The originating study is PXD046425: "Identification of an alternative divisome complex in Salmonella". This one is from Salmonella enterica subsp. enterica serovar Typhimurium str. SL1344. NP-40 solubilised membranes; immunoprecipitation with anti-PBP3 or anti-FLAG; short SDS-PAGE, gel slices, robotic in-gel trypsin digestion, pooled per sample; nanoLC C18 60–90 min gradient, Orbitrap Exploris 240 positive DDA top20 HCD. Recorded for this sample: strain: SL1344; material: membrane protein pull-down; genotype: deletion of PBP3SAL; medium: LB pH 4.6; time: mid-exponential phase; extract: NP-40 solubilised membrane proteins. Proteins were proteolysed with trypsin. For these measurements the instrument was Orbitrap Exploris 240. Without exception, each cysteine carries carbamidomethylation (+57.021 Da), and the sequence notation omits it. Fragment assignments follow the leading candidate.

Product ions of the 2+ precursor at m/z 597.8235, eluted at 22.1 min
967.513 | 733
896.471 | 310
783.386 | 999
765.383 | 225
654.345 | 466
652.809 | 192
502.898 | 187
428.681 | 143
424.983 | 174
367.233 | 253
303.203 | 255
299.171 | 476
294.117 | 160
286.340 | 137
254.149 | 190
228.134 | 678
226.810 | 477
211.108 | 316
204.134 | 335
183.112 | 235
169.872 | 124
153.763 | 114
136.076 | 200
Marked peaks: 136.08: immonium Y | 204.13: y2 | 211.11: b2-NH3 | 228.13: b2 | 299.17: b3 | 303.20: y3 | 654.35: y6 | 765.38: y7-H2O | 783.39: y7 | 896.47: y8 | 967.51: y9
Potential peptides:
  LNAIETSYVGK | near certain
PTMs: none; Elemental formula: C53H87N13O18; Explained intensity: 68%; Bond coverage: 6 of 10; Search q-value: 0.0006; Order not fixed by the main ion series: L1-N2, T6-Y8, G10-K11